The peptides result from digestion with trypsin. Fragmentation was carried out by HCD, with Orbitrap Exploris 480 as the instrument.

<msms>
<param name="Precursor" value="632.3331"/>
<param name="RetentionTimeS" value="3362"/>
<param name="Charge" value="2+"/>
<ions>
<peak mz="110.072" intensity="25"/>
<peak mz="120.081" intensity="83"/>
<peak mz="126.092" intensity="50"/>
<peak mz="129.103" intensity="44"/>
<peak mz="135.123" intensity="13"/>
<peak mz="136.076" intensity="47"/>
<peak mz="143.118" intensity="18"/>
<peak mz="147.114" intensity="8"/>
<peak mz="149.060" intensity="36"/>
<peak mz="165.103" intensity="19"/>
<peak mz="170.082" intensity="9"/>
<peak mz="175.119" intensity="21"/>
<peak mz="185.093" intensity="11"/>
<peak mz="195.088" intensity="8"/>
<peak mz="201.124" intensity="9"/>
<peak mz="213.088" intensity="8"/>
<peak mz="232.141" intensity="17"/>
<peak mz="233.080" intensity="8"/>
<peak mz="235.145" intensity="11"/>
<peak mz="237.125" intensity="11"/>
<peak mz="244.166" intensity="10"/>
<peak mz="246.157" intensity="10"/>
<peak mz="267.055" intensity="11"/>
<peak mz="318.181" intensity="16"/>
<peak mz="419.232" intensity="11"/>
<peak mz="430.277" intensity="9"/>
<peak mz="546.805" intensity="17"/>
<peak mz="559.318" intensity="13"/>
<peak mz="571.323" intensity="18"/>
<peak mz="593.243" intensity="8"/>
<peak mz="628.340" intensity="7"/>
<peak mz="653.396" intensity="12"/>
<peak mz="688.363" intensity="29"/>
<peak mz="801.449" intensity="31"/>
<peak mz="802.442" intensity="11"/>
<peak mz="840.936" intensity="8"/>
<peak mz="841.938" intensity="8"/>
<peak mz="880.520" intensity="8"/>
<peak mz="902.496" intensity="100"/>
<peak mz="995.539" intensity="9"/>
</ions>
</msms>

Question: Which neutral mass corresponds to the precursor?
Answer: Subtract 1.00728 from the m/z and multiply the result by 2: 1262.652 Da.

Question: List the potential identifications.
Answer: FK(+86.00)TIEEVVGR (prob. 99%)

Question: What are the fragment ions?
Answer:
175.12  y(1)
232.14  y(2)
430.28  y(4)
559.32  y(5)
688.36  y(6)
801.45  y(7)
902.50  y(8)
120.08  immonium F

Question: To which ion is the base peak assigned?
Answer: The peak at m/z 902.496 is the ion y(8), which here means the last 8 residues (TIEEVVGR), charge 1+.

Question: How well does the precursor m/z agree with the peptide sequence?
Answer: Computed m/z 632.3326, giving +0.8 ppm error.

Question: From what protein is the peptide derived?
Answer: Aldehyde dehydrogenase, mitochondrial (Aldh2, P47738), residues 429 to 438.